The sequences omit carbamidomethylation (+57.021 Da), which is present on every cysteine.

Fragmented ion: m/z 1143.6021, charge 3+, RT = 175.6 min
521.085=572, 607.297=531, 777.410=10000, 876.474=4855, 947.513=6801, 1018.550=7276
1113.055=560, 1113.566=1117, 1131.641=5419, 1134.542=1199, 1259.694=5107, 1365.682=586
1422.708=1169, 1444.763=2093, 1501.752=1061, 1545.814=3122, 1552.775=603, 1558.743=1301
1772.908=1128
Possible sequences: {"LVLTSANGQDIKLDN[+0.9840]GSGVTGQGALAAVGLNSGTTK": 0.45, "LVLTSAN[+0.9840]GQDIKLDNGSGVTGQGALAAVGLNSGTTK": 0.35, "something unlisted": 0.20}
The site of the modification is ambiguous.
Fragment assignments (best match): y6+ at 607.297, y8+ at 777.410, y9+ at 876.474, y10+ at 947.513, y11+ at 1018.550, y12+ at 1131.641, y14+ at 1259.694, y29++ at 1365.682, y30++ at 1422.708, y16+ at 1444.763, y32++ at 1501.752, y17+ at 1545.814

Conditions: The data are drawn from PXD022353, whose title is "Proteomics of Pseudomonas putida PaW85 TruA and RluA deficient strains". The sample was obtained from Pseudomonas putida KT2440. Recorded for this sample: strain: PaW85 (KT2440 isogenic); material: whole cells; genotype: wild type; medium: M9 glucose + casamino acids; time: mid-log phase. Protein cleavage by trypsin. Instrument: LTQ Orbitrap XL.